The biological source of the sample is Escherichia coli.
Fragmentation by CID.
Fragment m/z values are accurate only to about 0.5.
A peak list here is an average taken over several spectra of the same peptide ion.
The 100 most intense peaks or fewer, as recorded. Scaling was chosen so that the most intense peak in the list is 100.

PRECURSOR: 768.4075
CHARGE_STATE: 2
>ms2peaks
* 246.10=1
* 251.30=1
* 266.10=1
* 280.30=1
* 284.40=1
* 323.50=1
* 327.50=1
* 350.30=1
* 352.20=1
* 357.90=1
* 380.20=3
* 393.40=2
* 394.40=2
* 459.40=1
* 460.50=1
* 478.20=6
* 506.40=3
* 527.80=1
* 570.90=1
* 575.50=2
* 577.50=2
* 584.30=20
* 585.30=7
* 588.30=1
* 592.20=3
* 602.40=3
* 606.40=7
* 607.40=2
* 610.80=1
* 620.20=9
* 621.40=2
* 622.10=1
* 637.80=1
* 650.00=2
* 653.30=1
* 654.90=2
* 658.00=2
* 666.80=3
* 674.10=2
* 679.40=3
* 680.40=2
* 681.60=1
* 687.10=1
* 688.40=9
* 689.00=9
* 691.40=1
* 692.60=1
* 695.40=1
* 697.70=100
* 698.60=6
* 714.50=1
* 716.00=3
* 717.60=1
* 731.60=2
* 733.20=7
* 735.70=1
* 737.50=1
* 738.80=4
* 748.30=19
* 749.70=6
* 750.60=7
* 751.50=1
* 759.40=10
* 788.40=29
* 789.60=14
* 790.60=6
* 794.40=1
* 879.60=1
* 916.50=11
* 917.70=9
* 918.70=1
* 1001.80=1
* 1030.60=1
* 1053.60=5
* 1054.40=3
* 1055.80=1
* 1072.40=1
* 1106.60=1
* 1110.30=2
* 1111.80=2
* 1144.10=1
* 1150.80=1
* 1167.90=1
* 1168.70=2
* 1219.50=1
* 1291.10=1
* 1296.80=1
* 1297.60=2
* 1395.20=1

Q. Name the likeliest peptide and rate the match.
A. {"AAPEGGHKPNALFAR": 0.99}

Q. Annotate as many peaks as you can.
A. 506.40 y4 | 788.40 y7 | 916.50 y8 | 1053.60 y9 | 584.30 y11 2+ | 697.70 y13 2+ | 620.20 b7 | 748.30 b8 | 688.40 y13-H2O 2+ | 592.20 a7 | 759.40 prec-H2O 2+ | 789.60 y7 13C | 1054.40 y9 13C

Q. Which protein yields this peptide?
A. Multidrug resistance protein MdtF (mdtF, P37637), residues 499 to 513.

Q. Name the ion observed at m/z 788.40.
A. The peak at m/z 788.40 comes from y7, that is, the last 7 residues (PNALFAR), charge 1+.

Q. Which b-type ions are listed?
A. b7 and b8.

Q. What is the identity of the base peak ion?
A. That peak, m/z 697.70, is y13 2+: the last 13 residues (PEGGHKPNALFAR), charge 2+.